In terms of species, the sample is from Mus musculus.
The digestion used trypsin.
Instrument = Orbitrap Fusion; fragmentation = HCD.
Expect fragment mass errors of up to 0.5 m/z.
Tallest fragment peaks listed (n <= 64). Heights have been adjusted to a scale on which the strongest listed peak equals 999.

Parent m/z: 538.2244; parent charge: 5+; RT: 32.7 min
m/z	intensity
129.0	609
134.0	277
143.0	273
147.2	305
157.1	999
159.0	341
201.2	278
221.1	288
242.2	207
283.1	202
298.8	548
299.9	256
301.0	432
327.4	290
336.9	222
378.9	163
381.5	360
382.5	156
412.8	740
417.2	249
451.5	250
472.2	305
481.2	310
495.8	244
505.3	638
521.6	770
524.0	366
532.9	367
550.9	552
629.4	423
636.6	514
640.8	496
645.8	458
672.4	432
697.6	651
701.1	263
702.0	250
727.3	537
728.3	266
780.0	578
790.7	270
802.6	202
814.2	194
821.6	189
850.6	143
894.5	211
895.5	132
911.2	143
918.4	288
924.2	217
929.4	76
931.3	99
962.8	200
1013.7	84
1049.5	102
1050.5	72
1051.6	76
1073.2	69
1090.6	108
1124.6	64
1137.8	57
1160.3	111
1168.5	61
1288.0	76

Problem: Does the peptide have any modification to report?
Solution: No modifications to list.

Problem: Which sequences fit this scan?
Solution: GVGDLRESKVNGDDHHEEDMDMSD, 99%

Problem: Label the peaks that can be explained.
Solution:
- 134.0: y1 +D
- 221.1: y2 +S
- 157.1: b2 +GV
- 727.3: b7
- 472.2: b9^2+ +SK
- 790.7: b15^2+
- 1168.5: b21^2+
- 1137.8: b11-H2O
- 129.0: a2
- 697.6: y18^3+ or b19^3+
- 728.3: b7 isotope

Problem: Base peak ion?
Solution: m/z 157.1 = b2; the first 2 residues (GV), charge 1+.

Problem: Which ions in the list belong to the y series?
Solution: y1 and y2.

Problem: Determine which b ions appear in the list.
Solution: b2, b7, b9, b15 and b21.

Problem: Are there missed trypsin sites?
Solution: 2, located after R6 and K9.